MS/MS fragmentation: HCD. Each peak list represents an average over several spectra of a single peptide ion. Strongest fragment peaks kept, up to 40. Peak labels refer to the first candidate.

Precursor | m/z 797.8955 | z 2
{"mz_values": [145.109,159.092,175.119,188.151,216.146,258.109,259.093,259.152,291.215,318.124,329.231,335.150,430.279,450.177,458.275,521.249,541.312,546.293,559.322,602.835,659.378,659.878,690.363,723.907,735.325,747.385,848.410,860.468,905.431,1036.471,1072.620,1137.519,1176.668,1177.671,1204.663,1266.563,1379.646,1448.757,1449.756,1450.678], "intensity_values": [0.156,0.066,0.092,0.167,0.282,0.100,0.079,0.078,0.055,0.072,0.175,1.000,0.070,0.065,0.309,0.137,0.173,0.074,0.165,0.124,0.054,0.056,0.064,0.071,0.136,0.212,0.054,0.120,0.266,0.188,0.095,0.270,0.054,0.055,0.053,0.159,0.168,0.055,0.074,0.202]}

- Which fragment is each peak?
  * 175.119 = y1
* 335.150 = y2
* 450.177 = y3
* 735.325 = y5
* 848.410 = y6
* 905.431 = y7
* 1036.471 = y8
* 1137.519 = y9
* 1266.563 = y10
* 1379.646 = y11
* 216.146 = b1
* 329.231 = b2
* 458.275 = b3
* 559.322 = b4
* 690.363 = b5
* 747.385 = b6
* 860.468 = b7
* 318.124 = y2-NH3
* 541.312 = b4-H2O
* 188.151 = a1
* 430.279 = a3
* 159.092 = imm W
* 145.109 = intact tag

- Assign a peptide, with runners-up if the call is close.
  [iTRAQ4plex]-ALETMGLWVDC[Carbamidomethyl]R
How sure: 99%

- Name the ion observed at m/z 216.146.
  The ion b1 accounts for m/z 216.146: the first residue (A), charge 1+.

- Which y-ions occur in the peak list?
  y1, y2, y3, y5, y6, y7, y8, y9, y10 and y11.